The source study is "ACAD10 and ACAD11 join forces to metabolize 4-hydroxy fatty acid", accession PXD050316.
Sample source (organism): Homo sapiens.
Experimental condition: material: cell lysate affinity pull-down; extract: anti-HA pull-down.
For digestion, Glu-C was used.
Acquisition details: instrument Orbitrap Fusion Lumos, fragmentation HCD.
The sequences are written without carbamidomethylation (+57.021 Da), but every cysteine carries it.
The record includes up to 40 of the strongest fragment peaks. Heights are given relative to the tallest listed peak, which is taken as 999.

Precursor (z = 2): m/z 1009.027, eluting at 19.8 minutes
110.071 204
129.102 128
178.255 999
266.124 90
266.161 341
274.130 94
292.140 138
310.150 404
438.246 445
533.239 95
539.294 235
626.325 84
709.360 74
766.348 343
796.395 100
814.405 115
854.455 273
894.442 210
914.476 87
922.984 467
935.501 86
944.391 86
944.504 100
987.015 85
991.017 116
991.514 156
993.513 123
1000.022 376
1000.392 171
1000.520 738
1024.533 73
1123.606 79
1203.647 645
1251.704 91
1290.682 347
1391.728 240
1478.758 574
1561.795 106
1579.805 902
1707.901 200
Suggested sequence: ATHKTSTSPIVKSFNRNE
Conf.: almost certain
Mods: none; Formula: C86H141N27O29; Calculated monoisotopic mass: 2016.0389 Da; Matched intensity: 79%; Bond coverage: 11 of 17; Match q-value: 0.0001; Precursor neutral mass: 2016.039 Da
Annotation: y14 = 1579.805, parent-NH3^2 = 1000.520, y10 = 1203.647, y13 = 1478.758, y16^2 = 922.984, b4 = 438.246, b3 = 310.150, parent-H2O^2 = 1000.022, y11 = 1290.682, y6 = 766.348, internal HK = 266.161, y15^2 = 854.455, y12 = 1391.728, b5 = 539.294, y7 = 894.442, Imm-H = 110.071, y15 = 1707.901, b3-H2O = 292.140, y8 = 993.513, b8 = 814.405, y14-H2O = 1561.795, b8-H2O = 796.395, b12 = 1251.704, y16-NH3^2 = 914.476, b17^2 = 935.501, b6 = 626.325, b11 = 1123.606, b7-H2O = 709.360, b10 = 1024.533